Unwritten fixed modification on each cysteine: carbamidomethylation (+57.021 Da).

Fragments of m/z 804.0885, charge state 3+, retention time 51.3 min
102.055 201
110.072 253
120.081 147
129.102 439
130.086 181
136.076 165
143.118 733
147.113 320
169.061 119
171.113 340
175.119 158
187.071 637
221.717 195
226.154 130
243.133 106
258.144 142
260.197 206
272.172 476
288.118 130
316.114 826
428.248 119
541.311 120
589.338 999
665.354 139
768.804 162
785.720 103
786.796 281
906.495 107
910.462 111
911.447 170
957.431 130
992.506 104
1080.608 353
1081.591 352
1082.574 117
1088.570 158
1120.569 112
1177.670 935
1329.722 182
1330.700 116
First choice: AVSGIVHM[+15.9949]QAAPKEECALEIIK
Certainty: fairly high
Next best: none
Calculated mass: 2409.2396 Da; From protein: 11-beta-hydroxysteroid dehydrogenase 1 (HSD11B1, P28845); Position in protein: 226-247; Species: Homo sapiens; Neutral mass: 2409.244 Da; Residues the ladder does not order: A1-V2, G4-I5, V6-A11, P12-I20
Annotated peaks: y1 147.113, y2 260.197, y11 1329.722, y11++ 665.354, y20++ 1120.569, b2 171.113, b3 258.144, b5 428.248, y1-H2O 129.102, y1-NH3 130.086, y20-CH4SO++ 1088.570, b10-H2O 992.506, a2 143.118, imm E 102.055, imm H 110.072

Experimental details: Organism of origin: Homo sapiens. Sample details: material: liver tissue; method: LC-MS/MS, Q Exactive HF. Enzymatic digestion was performed using trypsin. The technique used to fragment the peptides was HCD.